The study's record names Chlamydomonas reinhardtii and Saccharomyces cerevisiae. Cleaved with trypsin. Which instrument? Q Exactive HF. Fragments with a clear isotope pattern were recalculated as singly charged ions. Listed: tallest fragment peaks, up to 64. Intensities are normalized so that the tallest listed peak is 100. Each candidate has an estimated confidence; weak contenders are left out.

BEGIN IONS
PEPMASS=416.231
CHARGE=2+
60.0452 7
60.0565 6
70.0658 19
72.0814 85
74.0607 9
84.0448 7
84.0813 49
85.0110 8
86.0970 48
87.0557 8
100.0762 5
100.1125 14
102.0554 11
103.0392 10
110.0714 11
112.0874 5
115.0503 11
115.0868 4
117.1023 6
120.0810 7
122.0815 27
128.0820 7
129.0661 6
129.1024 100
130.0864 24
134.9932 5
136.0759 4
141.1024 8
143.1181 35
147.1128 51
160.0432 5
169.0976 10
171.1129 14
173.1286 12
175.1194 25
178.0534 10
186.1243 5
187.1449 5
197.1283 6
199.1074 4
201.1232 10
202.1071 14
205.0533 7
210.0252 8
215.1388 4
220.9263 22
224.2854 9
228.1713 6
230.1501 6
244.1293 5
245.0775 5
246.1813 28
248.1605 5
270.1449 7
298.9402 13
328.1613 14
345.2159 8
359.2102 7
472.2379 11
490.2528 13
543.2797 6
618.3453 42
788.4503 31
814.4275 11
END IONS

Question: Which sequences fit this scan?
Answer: (+43.01)-AVKDEVK, probable

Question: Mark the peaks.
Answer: imm V 72.0814; imm E-H2O 84.0448; imm K-NH3 84.0813; a1 87.0557; imm E 102.0554; b1 115.0503; y1-H2O 129.1024; y1-NH3 130.0864; y1 147.1128; a2 186.1243; y2-H2O 228.1713; y2 246.1813; y6++ 359.2102; y4-H2O 472.2379; y4 490.2528; y5 618.3453

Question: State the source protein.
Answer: Alanine--tRNA ligase, mitochondrial (ALA1, P40825, Saccharomyces cerevisiae), residues 841 to 847.

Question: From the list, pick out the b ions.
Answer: b1.

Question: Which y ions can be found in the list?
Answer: y1, y2, y4, y5 and y6.

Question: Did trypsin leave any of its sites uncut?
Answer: missed=1; after K3.